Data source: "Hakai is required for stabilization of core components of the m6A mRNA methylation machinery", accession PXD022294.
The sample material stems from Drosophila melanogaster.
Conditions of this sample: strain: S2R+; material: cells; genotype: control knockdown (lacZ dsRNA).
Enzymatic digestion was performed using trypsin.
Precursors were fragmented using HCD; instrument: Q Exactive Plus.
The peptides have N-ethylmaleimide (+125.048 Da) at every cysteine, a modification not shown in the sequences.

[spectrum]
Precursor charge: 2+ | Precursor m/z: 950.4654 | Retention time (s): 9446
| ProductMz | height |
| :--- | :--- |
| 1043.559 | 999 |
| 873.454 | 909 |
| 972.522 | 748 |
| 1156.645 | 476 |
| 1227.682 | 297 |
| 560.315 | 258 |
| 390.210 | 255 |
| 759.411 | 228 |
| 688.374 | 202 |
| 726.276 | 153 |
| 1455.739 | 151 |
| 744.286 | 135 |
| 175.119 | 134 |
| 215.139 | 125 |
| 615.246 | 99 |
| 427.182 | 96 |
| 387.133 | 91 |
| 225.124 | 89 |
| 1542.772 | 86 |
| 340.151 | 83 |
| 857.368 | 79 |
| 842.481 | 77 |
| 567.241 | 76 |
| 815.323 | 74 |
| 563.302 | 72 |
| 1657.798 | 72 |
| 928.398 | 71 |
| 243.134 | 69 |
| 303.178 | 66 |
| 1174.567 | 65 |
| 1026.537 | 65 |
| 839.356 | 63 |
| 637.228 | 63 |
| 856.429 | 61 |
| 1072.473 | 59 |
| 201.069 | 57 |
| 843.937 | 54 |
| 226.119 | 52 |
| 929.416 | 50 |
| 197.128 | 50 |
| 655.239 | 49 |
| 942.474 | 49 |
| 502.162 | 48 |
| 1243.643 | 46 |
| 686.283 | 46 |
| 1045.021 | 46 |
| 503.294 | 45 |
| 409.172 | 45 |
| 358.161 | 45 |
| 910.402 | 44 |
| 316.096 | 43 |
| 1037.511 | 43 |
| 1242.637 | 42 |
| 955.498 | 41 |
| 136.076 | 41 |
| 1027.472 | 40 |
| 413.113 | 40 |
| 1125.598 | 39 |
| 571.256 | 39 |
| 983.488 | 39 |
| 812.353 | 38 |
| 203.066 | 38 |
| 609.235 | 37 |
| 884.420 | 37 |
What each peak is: 175.119 = y1, 303.178 = y2, 390.210 = y3, 503.294 = y4, 560.315 = y5, 688.374 = y6, 759.411 = y7, 873.454 = y8, 972.522 = y9, 1043.559 = y10, 1156.645 = y11, 1227.682 = y12, 1455.739 = y13, 1542.772 = y14, 1657.798 = y15, 243.134 = b2, 358.161 = b3, 744.286 = b6, 857.368 = b7, 1027.472 = b9, 856.429 = y8-NH3, 955.498 = y9-NH3, 1026.537 = y10-NH3, 225.124 = b2-H2O, 340.151 = b3-H2O, 427.182 = b4-H2O, 655.239 = b5-H2O, 726.276 = b6-H2O, 839.356 = b7-H2O, 910.402 = b8-H2O, 215.139 = a2, 203.066 = int. DS, 316.096 = int. SC, 387.133 = int. SCA, 502.162 = int. DSCA
Best candidate: ELDSCALAVNAQGLSQR, high
PTMs: only the fixed ones
Theoretical neutral mass: 1898.9156 Da
Precursor mass error: +0.3 ppm
Bonds covered: 15 of 16
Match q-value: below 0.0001
Neutral mass: 1898.916 Da